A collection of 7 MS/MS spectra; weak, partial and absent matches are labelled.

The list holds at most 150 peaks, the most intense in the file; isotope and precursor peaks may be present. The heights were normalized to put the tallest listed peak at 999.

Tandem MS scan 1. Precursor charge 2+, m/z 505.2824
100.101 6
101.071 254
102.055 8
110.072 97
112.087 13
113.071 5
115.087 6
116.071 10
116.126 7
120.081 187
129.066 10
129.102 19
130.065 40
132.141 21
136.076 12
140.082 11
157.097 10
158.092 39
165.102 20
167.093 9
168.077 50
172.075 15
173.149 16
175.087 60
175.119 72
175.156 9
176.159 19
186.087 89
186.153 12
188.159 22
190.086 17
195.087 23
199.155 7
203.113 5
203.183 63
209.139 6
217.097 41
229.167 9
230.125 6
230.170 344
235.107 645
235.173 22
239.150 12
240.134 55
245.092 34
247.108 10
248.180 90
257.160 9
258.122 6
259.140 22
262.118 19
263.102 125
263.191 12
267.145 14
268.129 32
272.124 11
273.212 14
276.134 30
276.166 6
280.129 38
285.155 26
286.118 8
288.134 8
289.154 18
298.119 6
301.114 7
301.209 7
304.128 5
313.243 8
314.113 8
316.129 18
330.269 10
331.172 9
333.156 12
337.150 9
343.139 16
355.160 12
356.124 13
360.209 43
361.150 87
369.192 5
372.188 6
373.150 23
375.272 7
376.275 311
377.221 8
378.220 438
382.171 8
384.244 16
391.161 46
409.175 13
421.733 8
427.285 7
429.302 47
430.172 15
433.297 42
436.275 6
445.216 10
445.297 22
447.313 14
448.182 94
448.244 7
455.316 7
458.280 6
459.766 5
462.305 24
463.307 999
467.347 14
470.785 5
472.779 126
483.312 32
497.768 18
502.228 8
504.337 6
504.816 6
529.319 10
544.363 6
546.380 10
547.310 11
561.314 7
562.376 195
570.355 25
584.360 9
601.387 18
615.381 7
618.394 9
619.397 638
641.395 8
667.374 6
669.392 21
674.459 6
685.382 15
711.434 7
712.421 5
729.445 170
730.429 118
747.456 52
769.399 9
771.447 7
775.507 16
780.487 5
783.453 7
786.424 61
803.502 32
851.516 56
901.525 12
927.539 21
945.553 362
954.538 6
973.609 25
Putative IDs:
1) DFQGVSK(+229.16) - fairly high
Modified residues: a TMT 6/10/11-plex tag on K7; Mass error: +5.9 ppm; Share of listed intensity explained: 60%; Cleavages seen: 5 of 6; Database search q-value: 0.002
Marked peaks: 463.307: y2+, 235.107: a2+, 619.397: y4+, 230.170: intact tag, 376.275: y1+, 101.071: imm Q, 562.376: y3+, 120.081: imm F, 729.445: y5-H2O+, 263.102: b2+, 730.429: y5-NH3+, 448.182: b4+, 186.087: int(QG), 747.456: y5+, 391.161: b3+, 158.092: int(QG-CO), 245.092: b2-H2O+, 276.134: int(FQ), 285.155: int(QGV), 373.150: b3-H2O+, 445.297: y2-H2O+, 129.102: int(GV-CO), 601.387: y4-H2O+, 430.172: b4-H2O+, 333.156: int(FQG), 157.097: int(GV), 544.363: y3-H2O+, 372.188: int(QGVS)

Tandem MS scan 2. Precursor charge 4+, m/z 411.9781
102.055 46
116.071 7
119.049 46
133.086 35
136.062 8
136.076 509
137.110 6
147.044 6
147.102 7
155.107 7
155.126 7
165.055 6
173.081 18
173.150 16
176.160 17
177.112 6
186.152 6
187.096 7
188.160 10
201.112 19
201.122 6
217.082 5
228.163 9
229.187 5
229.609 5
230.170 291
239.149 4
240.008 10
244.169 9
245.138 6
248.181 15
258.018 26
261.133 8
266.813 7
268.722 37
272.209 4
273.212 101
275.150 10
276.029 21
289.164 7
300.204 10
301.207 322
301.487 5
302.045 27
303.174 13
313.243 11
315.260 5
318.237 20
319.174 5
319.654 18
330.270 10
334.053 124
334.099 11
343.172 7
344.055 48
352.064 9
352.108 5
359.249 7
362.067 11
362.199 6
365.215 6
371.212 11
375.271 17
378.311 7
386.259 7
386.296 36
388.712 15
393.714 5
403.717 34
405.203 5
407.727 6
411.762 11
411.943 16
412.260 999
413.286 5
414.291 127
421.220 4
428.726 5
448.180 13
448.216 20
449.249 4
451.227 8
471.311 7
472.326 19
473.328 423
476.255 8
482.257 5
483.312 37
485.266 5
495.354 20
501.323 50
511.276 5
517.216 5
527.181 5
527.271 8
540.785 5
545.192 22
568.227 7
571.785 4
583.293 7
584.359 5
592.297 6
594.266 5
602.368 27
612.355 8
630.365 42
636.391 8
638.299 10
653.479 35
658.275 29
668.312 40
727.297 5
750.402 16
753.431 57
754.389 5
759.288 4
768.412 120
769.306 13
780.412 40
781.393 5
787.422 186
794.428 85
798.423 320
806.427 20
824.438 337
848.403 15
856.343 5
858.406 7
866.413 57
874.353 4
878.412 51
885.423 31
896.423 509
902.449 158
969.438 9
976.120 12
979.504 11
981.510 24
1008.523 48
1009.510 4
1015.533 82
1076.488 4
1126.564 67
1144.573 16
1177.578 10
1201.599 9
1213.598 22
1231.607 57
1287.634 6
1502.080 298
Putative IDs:
1) (+229.16)-ALSELDIYPK(+229.16) and a calcium ion in place of two protons (+37.947 Da), position not fixed by the fragments - fairly high
Marked peaks: 136.076: imm Y, 896.423: b6+, 473.328: y2+, 301.207: b1+, 230.170: intact tag, 902.449: y5+, 414.291: b2+, 273.212: a1+, 1015.533: y6+, 1126.564: y7-H2O+, 1231.607: y8+, 878.412: b6-H2O+, 501.323: b3+, 102.055: imm E, 630.365: b4+, 483.312: b3-H2O+, 386.296: a2+, 885.423: y5-NH3+, 602.368: a4+, 981.510: a7+, 1213.598: y8-H2O+, 1144.573: y7+, 636.391: y3+, 612.355: b4-H2O+, 359.249: y1-NH3+, 201.122: int(LS), 527.181: int(D(+37.95)IYP), 217.082: int(SE), 1009.510: b7+

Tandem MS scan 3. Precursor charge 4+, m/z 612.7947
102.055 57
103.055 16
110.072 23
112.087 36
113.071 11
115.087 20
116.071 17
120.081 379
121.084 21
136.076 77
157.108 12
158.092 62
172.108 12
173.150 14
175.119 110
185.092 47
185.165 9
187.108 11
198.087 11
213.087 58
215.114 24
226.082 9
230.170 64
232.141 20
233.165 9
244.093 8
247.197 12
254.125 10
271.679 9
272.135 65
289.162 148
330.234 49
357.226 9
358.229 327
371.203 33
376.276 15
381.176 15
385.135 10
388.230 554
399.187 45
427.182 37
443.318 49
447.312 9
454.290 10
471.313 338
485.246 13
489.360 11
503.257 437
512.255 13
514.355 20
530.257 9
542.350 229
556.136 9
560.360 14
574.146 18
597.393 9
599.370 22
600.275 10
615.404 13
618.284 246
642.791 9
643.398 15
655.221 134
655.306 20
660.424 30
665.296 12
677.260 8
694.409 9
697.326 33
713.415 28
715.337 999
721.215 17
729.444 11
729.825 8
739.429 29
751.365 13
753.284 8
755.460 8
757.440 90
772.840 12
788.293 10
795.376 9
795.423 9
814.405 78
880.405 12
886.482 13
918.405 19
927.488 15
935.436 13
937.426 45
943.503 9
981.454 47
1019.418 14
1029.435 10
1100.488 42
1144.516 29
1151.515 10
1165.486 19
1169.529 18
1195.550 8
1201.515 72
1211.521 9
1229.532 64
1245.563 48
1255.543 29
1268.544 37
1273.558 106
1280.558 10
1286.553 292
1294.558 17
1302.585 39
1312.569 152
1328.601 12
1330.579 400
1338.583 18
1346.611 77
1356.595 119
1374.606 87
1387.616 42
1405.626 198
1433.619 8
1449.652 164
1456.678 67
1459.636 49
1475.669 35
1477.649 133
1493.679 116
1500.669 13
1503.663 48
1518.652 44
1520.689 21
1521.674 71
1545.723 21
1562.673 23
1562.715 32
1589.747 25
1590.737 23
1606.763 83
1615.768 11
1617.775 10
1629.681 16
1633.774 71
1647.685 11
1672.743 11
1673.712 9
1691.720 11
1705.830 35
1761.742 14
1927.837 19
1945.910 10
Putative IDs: unidentified

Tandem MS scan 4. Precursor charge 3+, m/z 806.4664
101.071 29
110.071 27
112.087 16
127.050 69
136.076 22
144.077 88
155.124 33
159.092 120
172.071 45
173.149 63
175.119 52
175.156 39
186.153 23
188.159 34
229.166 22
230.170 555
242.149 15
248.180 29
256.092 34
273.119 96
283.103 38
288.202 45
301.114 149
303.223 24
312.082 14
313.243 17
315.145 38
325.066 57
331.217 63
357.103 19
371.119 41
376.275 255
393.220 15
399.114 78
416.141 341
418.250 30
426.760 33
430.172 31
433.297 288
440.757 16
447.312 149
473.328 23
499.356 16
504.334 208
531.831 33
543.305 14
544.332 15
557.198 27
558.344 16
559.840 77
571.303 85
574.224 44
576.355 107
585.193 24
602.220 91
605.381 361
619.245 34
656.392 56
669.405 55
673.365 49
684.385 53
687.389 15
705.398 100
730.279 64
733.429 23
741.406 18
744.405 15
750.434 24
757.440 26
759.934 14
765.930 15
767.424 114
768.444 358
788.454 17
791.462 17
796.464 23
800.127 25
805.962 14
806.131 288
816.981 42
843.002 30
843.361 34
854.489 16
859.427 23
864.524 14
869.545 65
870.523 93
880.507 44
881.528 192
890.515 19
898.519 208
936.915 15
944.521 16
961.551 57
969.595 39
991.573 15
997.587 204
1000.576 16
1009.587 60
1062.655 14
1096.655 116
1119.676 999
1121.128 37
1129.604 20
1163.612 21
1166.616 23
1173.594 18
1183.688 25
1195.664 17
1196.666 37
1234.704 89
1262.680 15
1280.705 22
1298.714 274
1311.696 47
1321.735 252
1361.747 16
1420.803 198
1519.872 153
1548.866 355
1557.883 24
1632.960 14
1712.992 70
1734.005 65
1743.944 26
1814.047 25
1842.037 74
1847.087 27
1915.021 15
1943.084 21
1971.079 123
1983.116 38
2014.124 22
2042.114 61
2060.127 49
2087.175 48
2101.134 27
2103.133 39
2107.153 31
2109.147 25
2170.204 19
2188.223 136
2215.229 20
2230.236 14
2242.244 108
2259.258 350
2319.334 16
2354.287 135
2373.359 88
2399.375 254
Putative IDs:
1) (+229.16)-TSH(+15.99)ITIVVSDGK(+229.16)EEAK(+229.16) - fairly high
Modified residues: a TMT 6/10/11-plex tag on the N-terminus, oxidation on H3, a TMT 6/10/11-plex tag on K12 and a TMT 6/10/11-plex tag on K16; Mass error: -0.3 ppm; Share of listed intensity explained: 44%; Cleavages seen: 15 of 15
Marked peaks: 1119.676: y6+, 230.170: intact tag, 1298.714: b10+, 376.275: y1+, 1321.735: y8+, 898.519: b6+, 997.587: b7+, 1420.803: y9+, 1519.872: y10+, 447.312: y2+, 1971.079: b14+, 1096.655: b8+, 767.424: b5-H2O+, 576.355: y3+, 705.398: y4+, 870.523: a6+, 1234.704: y7+, 571.303: b3+, 1842.037: b13+, 1712.992: b12+, 1734.005: y12+, 331.217: b1+, 2042.114: b15+, 656.392: a4+, 684.385: b4+, 2087.175: y15+, 880.507: b6-H2O+, 816.981: y11++, 969.595: a7+, 1983.116: y14-NH3+, 531.831: y5++, 418.250: b2+, 1847.087: y13+, 110.071: imm H, 1814.047: a13+, 1183.688: b9+, 303.223: a1+, 1280.705: b10-H2O+, 2014.124: a15+, 1943.084: a14+, 1000.576: y14++, 558.344: y3-H2O+, 440.757: b6-H2O++, 393.220: b5++, 991.573: y14-H2O++, 544.332: int(GK(+229.16)E), 687.389: y4-H2O+, 1632.960: y11+, 1062.655: y5+, 543.305: a3+

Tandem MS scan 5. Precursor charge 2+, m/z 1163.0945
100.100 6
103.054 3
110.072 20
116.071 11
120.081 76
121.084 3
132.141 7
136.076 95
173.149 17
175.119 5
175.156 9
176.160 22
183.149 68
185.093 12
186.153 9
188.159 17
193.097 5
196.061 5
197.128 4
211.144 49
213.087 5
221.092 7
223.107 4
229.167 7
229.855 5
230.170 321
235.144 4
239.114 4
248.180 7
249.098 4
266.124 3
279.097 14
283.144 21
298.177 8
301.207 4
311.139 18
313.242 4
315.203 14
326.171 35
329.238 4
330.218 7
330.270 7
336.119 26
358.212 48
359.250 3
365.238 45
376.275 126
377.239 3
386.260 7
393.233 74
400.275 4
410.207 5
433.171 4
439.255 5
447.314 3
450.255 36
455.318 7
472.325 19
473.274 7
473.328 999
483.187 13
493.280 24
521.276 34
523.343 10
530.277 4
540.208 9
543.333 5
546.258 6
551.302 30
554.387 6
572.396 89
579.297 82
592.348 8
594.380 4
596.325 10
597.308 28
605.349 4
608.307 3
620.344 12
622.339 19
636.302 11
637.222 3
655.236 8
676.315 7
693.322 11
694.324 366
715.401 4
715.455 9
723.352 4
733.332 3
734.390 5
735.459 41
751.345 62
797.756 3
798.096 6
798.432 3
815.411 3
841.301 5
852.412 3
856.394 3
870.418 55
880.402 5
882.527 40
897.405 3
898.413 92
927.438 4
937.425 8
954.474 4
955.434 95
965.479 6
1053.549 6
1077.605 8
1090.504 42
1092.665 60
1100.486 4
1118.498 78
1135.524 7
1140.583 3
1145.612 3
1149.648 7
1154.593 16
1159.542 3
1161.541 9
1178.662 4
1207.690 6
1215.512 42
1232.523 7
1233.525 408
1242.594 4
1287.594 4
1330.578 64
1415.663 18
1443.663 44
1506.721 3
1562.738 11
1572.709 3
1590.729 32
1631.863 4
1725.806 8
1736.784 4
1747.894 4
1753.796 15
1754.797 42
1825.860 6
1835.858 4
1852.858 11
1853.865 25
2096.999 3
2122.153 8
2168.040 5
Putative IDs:
1) (+229.16)-YGEN(+0.98)GFGYDPIFYVPK(+229.16) - high
Modified residues: a TMT 6/10/11-plex tag on the N-terminus, deamidation on N4 and a TMT 6/10/11-plex tag on K16; Mass error: -1.1 ppm; Share of listed intensity explained: 85%; Cleavages seen: 15 of 15; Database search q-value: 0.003
Marked peaks: 473.328: y2+, 1233.525: b9+, 694.324: b4+, 230.170: intact tag, 376.275: y1+, 136.076: imm Y, 955.434: b7+, 898.413: b6+, 572.396: y3+, 579.297: b3+, 1118.498: b8+, 120.081: imm F, 393.233: b1+, 183.149: int(PI-CO), 1330.578: b10+, 751.345: b5+, 1092.665: y7+, 870.418: a6+, 211.144: int(PI), 358.212: int(PIF), 365.238: a1+, 1443.663: b11+, 1090.504: a8+, 1215.512: b9-H2O+, 735.459: y4+, 882.527: y5+, 450.255: b2+, 326.171: int(DPI), 521.276: int(PIFY), 1590.729: b12+, 551.302: a3+, 336.119: int(GYD), 283.144: int(FY-CO), 1415.663: a11+, 311.139: int(FY), 1753.796: b13+, 279.097: int(YD), 483.187: int(FGYD), 620.344: int(PIFYV), 185.093: int(DP-CO), 1562.738: a12+, 1852.858: b14+, 1725.806: a13+, 937.425: b7-H2O+, 221.092: int(GY), 676.315: b4-H2O+, 455.318: y2-H2O+, 554.387: y3-H2O+, 1207.690: y8+, 410.207: int(FYV), 880.402: b6-H2O+, 193.097: int(GY-CO), 213.087: int(DP), 1100.486: b8-H2O+, 723.352: a5+, 433.171: int(GYDP), 1631.863: y12+, 927.438: a7+, 197.128: int(VP), 121.084: imm F M+1, 1572.709: b12-H2O+, 359.250: y1-NH3+, 733.332: b5-H2O+

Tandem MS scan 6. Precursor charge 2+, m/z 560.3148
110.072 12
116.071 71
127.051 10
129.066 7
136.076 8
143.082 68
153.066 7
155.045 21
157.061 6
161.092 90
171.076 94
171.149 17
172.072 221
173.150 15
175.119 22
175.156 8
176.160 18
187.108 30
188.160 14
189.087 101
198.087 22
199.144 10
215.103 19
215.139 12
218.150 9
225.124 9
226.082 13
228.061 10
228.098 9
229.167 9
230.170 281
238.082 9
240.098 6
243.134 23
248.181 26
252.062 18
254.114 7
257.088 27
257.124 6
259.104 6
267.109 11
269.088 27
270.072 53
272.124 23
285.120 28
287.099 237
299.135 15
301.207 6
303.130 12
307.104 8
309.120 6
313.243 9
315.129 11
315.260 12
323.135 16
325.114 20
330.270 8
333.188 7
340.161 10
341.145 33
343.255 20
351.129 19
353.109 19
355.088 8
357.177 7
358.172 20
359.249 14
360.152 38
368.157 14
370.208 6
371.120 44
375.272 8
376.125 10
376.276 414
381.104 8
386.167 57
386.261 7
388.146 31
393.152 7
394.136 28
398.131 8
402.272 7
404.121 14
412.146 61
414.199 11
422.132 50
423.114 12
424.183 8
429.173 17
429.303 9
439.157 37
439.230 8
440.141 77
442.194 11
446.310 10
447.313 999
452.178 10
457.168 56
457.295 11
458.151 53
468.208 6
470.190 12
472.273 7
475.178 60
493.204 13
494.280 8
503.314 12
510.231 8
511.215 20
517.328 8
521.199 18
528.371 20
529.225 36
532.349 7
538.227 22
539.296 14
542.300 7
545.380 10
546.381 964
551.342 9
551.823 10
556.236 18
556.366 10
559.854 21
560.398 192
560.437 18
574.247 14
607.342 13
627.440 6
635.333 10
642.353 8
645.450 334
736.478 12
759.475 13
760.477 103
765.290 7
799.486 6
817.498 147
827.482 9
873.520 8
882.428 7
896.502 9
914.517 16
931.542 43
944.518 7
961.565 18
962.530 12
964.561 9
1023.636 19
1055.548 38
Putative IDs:
1) STNGDVVAK(+229.16) - high
Modified residues: a TMT 6/10/11-plex tag on K9; Mass error: +1.4 ppm; Share of listed intensity explained: 69%; Cleavages seen: 7 of 8; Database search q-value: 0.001
Marked peaks: 447.313: y2+, 546.381: y3+, 376.276: y1+, 645.450: y4+, 230.170: intact tag, 287.099: int(NGD), 172.072: int(NG), 817.498: y6+, 760.477: y5+, 189.087: b2+, 171.076: b2-H2O+, 161.092: a2+, 475.178: b5+, 386.167: int(NGDV), 457.168: b5-H2O+, 458.151: b5-NH3+, 931.542: y7+, 360.152: b4+, 388.146: int(TNGD), 187.108: int(DV-CO), 285.120: b3-H2O+, 272.124: int(GDV), 528.371: y3-H2O+, 215.103: int(DV), 556.236: b6-H2O+, 171.149: int(VV-CO), 914.517: y7-NH3+, 574.247: b6+, 359.249: y1-NH3+, 303.130: b3+, 199.144: int(VV), 429.303: y2-H2O+, 627.440: y4-H2O+, 799.486: y6-H2O+

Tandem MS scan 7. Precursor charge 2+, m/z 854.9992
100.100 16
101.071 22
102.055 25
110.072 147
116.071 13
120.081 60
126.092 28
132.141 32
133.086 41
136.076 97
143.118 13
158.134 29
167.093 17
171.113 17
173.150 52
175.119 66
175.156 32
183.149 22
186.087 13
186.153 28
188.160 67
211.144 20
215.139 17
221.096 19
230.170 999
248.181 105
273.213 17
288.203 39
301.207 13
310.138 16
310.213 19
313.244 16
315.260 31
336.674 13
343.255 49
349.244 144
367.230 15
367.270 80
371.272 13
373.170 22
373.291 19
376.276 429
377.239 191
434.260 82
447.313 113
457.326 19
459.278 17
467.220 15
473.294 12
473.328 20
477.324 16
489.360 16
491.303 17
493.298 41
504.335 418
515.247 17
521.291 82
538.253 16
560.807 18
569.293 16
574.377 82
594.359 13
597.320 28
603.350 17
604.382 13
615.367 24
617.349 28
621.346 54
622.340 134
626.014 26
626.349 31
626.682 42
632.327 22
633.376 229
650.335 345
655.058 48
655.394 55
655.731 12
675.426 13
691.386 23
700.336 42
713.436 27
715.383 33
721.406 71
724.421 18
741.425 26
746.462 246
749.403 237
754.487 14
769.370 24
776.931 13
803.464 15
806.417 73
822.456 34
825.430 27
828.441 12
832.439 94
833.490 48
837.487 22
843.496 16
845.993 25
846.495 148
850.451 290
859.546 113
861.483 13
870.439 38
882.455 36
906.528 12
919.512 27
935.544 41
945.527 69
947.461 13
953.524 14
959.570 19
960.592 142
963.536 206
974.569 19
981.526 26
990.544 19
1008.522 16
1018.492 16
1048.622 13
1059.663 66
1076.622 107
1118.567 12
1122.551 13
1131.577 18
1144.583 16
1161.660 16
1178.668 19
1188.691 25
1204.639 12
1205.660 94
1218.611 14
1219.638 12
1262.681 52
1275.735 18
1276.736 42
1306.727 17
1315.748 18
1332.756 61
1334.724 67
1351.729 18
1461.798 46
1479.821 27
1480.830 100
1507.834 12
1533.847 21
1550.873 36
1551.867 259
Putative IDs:
1) (+229.16)-FGSEVTILEGAK(+229.16) - high
Modified residues: a TMT 6/10/11-plex tag on the N-terminus and a TMT 6/10/11-plex tag on K12; Mass error: +1.5 ppm; Share of listed intensity explained: 60%; Cleavages seen: 11 of 11; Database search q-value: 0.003
Marked peaks: 230.170: intact tag, 376.276: y1+, 504.335: y3+, 650.335: b4+, 850.451: b6+, 746.462: y5+, 749.403: b5+, 633.376: y4+, 963.536: b7+, 377.239: b1+, 349.244: a1+, 960.592: y7+, 622.340: a4+, 447.313: y2+, 859.546: y6+, 1076.622: b8+, 1205.660: b9+, 832.439: b6-H2O+, 521.291: b3+, 434.260: b2+, 721.406: a5+, 945.527: b7-H2O+, 1059.663: y8+, 1332.756: y11+, 120.081: imm F, 1262.681: b10+, 935.544: a7+, 493.298: a3+, 822.456: a6+, 102.055: imm E, 845.993: prec-H2O++, 615.367: y4-H2O+, 373.170: int(GSEV), 632.327: b4-H2O+, 1275.735: y10+, 215.139: int(TI), 1048.622: a8+

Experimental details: Derived from Staphylococcus aureus. The proteins underwent trypsin digestion. The peptides were measured on Q Exactive.